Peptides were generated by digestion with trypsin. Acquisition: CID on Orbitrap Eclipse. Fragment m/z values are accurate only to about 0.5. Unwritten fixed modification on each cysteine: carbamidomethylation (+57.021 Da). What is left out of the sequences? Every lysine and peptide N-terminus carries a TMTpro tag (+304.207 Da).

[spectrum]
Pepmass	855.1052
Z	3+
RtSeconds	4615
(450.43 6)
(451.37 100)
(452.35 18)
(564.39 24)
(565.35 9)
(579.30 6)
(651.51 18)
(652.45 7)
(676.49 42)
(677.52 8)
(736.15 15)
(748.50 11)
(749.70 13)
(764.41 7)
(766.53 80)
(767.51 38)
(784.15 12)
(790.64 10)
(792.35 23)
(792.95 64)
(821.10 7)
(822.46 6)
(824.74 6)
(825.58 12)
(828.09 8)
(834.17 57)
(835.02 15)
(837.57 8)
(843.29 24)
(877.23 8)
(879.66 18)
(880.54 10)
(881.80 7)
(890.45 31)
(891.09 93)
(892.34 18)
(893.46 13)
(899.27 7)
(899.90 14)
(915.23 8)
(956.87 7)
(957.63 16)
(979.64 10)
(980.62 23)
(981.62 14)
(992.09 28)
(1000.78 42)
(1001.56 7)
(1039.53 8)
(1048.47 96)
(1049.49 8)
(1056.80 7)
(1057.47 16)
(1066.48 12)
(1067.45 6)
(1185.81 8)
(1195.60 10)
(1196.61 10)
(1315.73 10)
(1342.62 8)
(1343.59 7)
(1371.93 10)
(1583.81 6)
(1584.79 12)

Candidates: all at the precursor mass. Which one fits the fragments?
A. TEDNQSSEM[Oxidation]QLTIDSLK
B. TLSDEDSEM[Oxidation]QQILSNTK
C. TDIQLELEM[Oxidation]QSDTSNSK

A. Matching the b and y ions to the spectrum gives 17 for A, 3 for B and 2 for C.

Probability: 99%
Matched peaks: 451.37: y1, 1048.47: b7-H2O or b16-H2O++, 766.53: y4, 834.17: b12-H2O++, 1000.78: b15++, 767.51: y4 iso1, 890.45: b13-H2O++, 843.29: b12++, 564.39: y2, 980.62: y6, 792.35: b11++, 651.51: y3, 452.35: y1 iso1, 879.66: y5, 957.63: y14++, 1057.47: b16++, 736.15: b10++, 981.62: y6 iso1, 749.70: y10++, 1066.48: b7, 1584.79: y11, 748.50: y4-H2O, 1195.60: b8, 979.64: b6, 1196.61: b8 iso1, 880.54: y5 iso1, 565.35: y2 iso1, 1342.62: b9, 652.45: y3 iso1, 764.41: b4, 1343.59: b9 iso1, 956.87: b14++, 1067.45: b7 iso1, 1583.81: b11